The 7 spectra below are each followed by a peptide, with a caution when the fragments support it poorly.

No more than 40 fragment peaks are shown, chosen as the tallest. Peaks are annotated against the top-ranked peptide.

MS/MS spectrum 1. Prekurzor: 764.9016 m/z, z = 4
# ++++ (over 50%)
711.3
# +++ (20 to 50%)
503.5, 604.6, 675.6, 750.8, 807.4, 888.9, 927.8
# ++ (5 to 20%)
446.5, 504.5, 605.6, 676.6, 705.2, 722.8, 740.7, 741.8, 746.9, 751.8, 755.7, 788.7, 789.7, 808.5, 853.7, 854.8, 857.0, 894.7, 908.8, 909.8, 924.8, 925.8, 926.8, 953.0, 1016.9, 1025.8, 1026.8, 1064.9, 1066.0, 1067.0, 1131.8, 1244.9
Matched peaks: 750.8 is y(13)^2, 807.4 is y(14)^2, 888.9 is y(15)^2, 953.0 is y(16)^2, 711.3 is y(18)^3, 857.0 is y(22)^3, 894.7 is y(23)^3, 722.8 is b(12)^2, 1066.0 is y(18)^2 or b(18)^2
ID: EFVIKPVIPEQYLDEN(+0.98)TIFHLNPSGR
Probability: 40%
Runners-up: EFVIKPVIPEQYLDENTIFHLN(+0.98)PSGR, probability 40%

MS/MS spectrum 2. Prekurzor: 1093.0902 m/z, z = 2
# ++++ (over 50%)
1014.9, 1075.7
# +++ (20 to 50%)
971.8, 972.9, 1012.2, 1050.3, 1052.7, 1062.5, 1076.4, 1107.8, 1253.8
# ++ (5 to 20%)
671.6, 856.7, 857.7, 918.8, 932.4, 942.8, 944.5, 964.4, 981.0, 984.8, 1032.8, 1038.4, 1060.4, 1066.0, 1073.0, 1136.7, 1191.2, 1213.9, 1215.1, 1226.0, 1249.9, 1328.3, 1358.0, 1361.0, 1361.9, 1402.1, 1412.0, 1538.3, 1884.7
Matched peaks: 671.6 is y(6), 856.7 is y(8), 1361.0 is y(12), 1014.9 is y(18)^2, 971.8 is y(9) or b(9), 1213.9 is y(11) or b(11), 1361.9 is y(12) iso1
ID: GVPQIEVTFEIDANGILNVR picked at isotope +1
Probability: 40%
Runners-up: GVPQIEVTFEIDAN(+0.98)GILNVR, probability 10%

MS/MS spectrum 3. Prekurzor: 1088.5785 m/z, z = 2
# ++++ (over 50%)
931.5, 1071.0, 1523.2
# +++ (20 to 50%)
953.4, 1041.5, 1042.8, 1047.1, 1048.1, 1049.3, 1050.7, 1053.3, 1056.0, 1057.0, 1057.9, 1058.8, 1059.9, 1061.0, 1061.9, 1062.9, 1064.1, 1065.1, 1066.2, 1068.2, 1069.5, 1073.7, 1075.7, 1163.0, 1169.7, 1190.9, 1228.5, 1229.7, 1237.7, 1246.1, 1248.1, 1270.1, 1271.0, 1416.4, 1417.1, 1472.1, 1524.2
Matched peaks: 1049.3 is y(8)
ID: KEEIFGPVILLYSYNDFK picked at isotope +1
Probability: 45%
Runners-up: none

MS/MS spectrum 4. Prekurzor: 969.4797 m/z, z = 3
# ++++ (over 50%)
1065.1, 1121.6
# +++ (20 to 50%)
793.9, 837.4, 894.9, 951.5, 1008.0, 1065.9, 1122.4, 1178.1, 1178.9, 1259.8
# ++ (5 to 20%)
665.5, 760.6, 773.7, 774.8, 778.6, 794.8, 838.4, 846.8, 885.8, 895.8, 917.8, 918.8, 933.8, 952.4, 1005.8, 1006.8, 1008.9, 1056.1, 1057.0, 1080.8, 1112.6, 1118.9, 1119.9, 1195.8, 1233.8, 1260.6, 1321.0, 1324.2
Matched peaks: -
ID: no peptide assigned

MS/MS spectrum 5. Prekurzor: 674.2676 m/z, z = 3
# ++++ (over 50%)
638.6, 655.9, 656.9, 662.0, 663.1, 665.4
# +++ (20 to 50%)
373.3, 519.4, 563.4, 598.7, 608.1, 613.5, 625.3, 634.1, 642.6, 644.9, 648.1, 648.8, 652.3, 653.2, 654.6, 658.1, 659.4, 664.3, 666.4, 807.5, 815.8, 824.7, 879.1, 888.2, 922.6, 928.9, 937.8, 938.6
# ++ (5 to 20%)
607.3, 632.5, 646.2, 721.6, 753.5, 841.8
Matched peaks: 563.4 is y(5), 807.5 is y(7), 922.6 is y(8), 519.4 is y(9)^2, 824.7 is y(15)^2, 373.3 is b(3), 638.6 is b(6), 753.5 is b(7), 607.3 is b(11)^2, 888.2 is b(16)^2, 937.8 is b(17)^2, 879.1 is b(16)-18^2
ID: KDEPPADDDDDEDDSDVK picked at isotope +1
Probability: 99%
Runners-up: none
Chemical formula: C79H118N20O42; Intensity explained: 26%; Bonds covered: 9 of 17; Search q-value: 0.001

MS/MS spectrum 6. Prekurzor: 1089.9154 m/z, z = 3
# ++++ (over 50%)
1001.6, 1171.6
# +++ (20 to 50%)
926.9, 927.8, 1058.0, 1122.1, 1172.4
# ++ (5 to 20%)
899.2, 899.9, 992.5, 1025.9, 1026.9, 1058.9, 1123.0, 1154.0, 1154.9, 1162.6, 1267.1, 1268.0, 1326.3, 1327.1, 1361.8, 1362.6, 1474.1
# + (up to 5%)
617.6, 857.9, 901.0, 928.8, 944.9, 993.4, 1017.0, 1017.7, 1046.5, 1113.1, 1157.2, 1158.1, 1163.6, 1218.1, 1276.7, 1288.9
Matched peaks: -
ID: no confident match

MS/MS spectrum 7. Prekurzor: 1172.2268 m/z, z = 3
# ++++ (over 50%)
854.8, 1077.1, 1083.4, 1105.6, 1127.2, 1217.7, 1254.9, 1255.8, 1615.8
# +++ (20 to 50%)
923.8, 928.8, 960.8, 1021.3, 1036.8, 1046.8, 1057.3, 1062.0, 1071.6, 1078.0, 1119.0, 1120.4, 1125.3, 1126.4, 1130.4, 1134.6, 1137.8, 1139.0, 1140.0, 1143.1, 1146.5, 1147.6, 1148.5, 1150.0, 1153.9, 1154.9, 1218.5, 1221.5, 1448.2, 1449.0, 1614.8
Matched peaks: 923.8 is y(8), 1036.8 is y(9), 1137.8 is y(10), 1153.9 is y(20)^2, 1139.0 is y(10) iso1
ID: ATIANMSPEYGATM(+15.99)GFFPVDQMTLNYLSLTGR picked at isotope +2
Probability: 35%
Runners-up: ATIANM(+15.99)SPEYGATMGFFPVDQMTLNYLSLTGR picked at isotope +2, probability 20%; ATIANMSPEYGATMGFFPVDQM(+15.99)TLNYLSLTGR picked at isotope +2, probability 5%

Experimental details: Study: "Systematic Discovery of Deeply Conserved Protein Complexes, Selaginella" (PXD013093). The material is from Selaginella moellendorffii. Protease: trypsin. Acquisition instrument: Orbitrap Fusion Lumos. Fragment masses are of low resolution, good to about 0.5 m/z.